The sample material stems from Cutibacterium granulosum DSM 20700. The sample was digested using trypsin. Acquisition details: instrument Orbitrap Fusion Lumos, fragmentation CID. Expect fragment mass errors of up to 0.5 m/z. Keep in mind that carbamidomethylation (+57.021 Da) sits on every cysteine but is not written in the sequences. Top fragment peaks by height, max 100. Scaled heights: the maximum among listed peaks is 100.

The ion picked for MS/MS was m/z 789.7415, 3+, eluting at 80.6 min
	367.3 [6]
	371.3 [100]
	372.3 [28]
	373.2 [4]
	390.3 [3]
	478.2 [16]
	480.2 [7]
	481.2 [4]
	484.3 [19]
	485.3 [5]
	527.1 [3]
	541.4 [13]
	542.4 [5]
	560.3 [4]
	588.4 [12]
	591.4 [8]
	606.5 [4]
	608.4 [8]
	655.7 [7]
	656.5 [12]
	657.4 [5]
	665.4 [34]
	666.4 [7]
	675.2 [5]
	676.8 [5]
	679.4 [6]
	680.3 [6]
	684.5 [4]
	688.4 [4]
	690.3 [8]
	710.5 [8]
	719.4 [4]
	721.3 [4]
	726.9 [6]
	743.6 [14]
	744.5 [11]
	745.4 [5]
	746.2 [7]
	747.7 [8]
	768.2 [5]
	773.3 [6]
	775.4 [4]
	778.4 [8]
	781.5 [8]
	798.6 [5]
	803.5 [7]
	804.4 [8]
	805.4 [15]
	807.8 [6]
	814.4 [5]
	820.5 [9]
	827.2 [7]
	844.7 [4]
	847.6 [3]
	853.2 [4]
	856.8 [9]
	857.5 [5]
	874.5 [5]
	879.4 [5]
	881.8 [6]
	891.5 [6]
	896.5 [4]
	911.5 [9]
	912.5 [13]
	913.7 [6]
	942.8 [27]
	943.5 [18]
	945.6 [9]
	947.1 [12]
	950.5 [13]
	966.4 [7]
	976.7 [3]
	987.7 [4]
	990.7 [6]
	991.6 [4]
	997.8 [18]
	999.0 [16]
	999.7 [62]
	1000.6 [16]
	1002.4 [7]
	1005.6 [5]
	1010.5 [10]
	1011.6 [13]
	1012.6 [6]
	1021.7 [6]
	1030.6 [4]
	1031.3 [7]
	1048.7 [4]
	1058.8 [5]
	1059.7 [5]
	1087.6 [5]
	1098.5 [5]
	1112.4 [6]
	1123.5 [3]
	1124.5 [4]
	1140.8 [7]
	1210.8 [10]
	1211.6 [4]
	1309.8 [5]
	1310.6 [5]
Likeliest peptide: SPEAVENAIVEAVDSLSDGLPVR
Confidence in the match: 99%
Modified residues: none
Formula: C101H167N27O38
Calculated monoisotopic mass: 2366.1965 Da
Precursor mass error: +2.6 ppm
Protein: Glucokinase (H641_06403, U1GH70)
Species: Cutibacterium granulosum
Precursor neutral mass: 2366.203 Da
Assigned peaks: y3 (371.3), y3+i (372.3), y4 or b5 (484.3), y5 (541.4), y5+i (542.4), y6 (656.5), y6+i (657.4), y13(2+) (679.4), y7 (743.6), b15-H2O(2+) (747.7), b17(2+) (856.8), b9 (911.5), y18(2+) or b19(2+) (942.8), y9 (943.5), b10 (1010.5), b12 or y12-H2O (1210.8), b13 (1309.8), b13+i (1310.6)